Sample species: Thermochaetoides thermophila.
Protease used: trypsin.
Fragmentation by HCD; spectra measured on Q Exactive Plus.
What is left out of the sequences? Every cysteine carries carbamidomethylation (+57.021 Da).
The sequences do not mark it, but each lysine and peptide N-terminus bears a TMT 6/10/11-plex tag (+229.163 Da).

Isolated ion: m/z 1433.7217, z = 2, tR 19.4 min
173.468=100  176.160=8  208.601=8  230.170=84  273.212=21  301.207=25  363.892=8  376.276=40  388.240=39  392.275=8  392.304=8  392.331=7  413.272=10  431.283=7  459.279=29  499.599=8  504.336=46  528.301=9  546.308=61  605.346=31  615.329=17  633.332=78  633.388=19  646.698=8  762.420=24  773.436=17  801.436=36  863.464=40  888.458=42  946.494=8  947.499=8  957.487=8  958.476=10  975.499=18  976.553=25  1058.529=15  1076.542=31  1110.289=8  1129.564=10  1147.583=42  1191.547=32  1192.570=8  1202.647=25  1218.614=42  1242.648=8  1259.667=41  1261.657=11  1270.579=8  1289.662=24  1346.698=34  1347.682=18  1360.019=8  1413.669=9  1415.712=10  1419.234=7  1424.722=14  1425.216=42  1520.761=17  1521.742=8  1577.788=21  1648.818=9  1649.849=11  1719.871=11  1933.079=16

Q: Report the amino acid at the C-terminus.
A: K (lysine).

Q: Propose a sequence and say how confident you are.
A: ASASSPASSTAAAGSSSGPELTEEQK
P(correct): 99%

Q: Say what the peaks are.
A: 376.28 = y1; 504.34 = y2; 633.39 = y3; 762.42 = y4; 863.46 = y5; 976.55 = y6; 1202.65 = y8; 1259.67 = y9; 1577.79 = y13; 1648.82 = y14; 1719.87 = y15; 946.49 = y17^2+; 301.21 = b1; 388.24 = b2; 459.28 = b3; 546.31 = b4; 633.33 = b5; 801.44 = b7; 888.46 = b8; 975.50 = b9; 1076.54 = b10; 1147.58 = b11; 1218.61 = b12; 1289.66 = b13; 1346.70 = b14; 1520.76 = b16; 1242.65 = y9-17; 528.30 = b4-18; 615.33 = b5-18; 957.49 = b9-18; 1058.53 = b10-18; 1129.56 = b11-18; 1415.71 = b15-18; 273.21 = a1; 431.28 = a3; 605.35 = a5; 773.44 = a7; 947.50 = a9; 1261.66 = a13; 1424.72 = precursor-18^2+; 1425.22 = precursor-17^2+; 230.17 = tag ion

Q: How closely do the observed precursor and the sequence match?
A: The theoretical value, m/z 1433.7195, yields a relative error of +1.5 ppm.